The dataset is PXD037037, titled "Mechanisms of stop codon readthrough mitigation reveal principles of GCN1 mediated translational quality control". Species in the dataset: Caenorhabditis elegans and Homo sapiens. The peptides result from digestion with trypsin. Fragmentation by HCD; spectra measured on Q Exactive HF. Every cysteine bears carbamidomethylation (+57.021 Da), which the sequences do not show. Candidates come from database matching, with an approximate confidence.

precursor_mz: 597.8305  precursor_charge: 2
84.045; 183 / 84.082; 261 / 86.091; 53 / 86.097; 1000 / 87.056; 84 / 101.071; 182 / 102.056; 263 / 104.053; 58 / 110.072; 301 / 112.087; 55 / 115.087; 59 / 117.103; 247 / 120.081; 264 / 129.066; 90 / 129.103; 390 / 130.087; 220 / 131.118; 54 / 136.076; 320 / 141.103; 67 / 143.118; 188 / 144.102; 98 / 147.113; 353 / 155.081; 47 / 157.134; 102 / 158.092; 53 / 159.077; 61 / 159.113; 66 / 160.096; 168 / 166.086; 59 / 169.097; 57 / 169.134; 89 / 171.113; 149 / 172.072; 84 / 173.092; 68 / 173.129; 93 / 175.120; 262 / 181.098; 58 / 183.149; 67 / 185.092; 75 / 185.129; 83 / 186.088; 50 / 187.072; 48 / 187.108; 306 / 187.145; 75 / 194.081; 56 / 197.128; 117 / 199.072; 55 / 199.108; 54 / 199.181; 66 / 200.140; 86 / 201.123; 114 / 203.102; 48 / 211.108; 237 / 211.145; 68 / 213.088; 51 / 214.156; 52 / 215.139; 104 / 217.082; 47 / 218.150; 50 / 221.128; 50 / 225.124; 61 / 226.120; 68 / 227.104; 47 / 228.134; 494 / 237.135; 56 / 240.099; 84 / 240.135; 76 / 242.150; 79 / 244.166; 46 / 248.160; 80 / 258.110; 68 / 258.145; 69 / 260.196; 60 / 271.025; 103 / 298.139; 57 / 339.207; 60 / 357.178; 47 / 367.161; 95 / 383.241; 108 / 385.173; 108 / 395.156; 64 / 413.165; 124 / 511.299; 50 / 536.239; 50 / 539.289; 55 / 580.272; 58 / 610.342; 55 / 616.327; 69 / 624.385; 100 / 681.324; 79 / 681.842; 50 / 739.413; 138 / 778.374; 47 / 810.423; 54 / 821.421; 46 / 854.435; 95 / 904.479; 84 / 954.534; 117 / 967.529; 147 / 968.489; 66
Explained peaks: 147.113 = y1, 383.241 = y3, 511.299 = y4, 624.385 = y5, 739.413 = y6, 854.435 = y7, 967.529 = y8, 228.134 = b2, 129.103 = y1-18, 130.087 = y1-17, 539.289 = y9-18^2+, 211.108 = b2-17, 200.140 = a2, 357.178 = int. QLD, 84.045 = imm Q-17, 84.082 = imm K-17, 86.097 = imm L/I, 101.071 = imm Q, 110.072 = imm H
Call: VQLDN[Deamidated]LQHVK (prob. 98%)
Modifications: deamidation on N5; Chemical formula: C52H87N15O17; Share of listed intensity explained: 38%; Backbone bonds with an ion: 7 of 9; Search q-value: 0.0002; From protein: Paramyosin (unc-15, P10567); Protein positions: 223-232; Neutral mass: 1193.646 Da